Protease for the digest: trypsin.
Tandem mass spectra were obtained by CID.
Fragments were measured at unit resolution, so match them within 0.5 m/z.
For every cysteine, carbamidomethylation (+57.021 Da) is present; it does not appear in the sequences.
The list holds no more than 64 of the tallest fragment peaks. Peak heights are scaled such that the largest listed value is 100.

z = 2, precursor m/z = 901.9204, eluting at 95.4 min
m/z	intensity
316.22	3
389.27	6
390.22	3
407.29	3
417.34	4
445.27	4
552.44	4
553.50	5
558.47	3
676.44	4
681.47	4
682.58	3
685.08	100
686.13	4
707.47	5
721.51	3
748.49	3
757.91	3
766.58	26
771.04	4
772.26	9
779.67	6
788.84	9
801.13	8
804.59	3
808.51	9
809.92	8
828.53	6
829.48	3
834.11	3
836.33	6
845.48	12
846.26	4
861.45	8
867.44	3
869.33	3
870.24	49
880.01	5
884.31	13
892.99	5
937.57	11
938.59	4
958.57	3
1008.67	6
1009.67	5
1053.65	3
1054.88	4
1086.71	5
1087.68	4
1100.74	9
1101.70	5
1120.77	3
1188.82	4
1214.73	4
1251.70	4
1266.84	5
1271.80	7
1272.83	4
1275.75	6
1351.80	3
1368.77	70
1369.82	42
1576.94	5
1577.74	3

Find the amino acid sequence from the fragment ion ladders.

Precursor m/z 901.9204 at 2+ works out to 1801.826 Da neutral mass.

y series, read from the C-terminus, starting from water plus a proton (19.018):
y2 316.22: +297.20 = a gap that could be C(+57.02) + H
y3 445.27: +129.05 = E
y4 558.47: +113.20 = L/I
y5 721.51: +163.04 = Y
y6 808.51: +87.00 = S
y7 937.57: +129.06 = E
y8 1100.74: +163.17 = Y
y9 1214.73: +113.99 = N
y10 1271.80: +57.07 = G
y11 1368.77: +96.97 = P
The whole peptide (MH+) lies 434.06 above the last y ion, matching an open gap

That gives <gap 434.06>PGNYESYLE<gap 297.20>; these steps do not settle the rest. Each L may be isoleucine.

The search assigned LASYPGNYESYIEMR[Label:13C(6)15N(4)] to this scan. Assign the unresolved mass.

434.06: LASY, 434.217 by calculation
297.20: MR[Label:13C(6)15N(4)], 297.150 by calculation
Its calculated mass is 1801.822 Da, and the precursor gives 1801.826.

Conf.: 99%
Matched peaks:
316.22  y2
445.27  y3
558.47  y4
721.51  y5
808.51  y6
937.57  y7
1100.74  y8
1214.73  y9
1271.80  y10
1368.77  y11
685.08  y11++
766.58  y12++
845.48  y14++
1351.80  y11-NH3
417.34  b4-H2O
407.29  a4
938.59  y7 isotope
1101.70  y8 isotope
1272.83  y10 isotope
1369.82  y11 isotope